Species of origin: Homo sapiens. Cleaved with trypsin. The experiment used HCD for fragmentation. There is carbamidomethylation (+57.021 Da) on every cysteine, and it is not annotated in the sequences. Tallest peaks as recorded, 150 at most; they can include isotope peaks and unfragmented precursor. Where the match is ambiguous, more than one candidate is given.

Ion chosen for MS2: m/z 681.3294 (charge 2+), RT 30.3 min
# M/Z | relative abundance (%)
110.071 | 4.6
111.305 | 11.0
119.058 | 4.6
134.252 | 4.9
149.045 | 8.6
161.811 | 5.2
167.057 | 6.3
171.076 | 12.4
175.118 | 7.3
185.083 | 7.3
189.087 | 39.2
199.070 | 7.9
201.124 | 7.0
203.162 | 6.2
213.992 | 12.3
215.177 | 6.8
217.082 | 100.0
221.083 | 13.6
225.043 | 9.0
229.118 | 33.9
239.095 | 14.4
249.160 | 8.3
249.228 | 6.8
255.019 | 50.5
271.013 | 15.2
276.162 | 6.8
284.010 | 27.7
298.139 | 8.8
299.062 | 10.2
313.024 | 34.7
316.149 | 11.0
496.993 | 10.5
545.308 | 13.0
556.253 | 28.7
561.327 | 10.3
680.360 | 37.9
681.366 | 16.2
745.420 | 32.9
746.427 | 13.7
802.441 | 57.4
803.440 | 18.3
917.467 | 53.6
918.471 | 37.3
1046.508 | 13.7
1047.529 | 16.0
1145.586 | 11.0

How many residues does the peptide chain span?
Number of residues: 13.

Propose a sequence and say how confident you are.
SEVEN[Deamidated]GPSSVVTR - 99%

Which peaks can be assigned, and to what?
mz,ion
175.118,y1
276.162,y2
561.327,y5
745.420,y7
802.441,y8
917.467,y9
1046.508,y10
1145.586,y11
217.082,b2
316.149,b3
199.070,b2-18
298.139,b3-18
189.087,a2
201.124,int. VT
229.118,int. EV
746.427,y7 isotope
803.440,y8 isotope
918.471,y9 isotope

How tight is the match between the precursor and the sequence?
theoretical_mz=681.3308; error=-2.0 ppm.

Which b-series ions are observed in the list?
b2 and b3.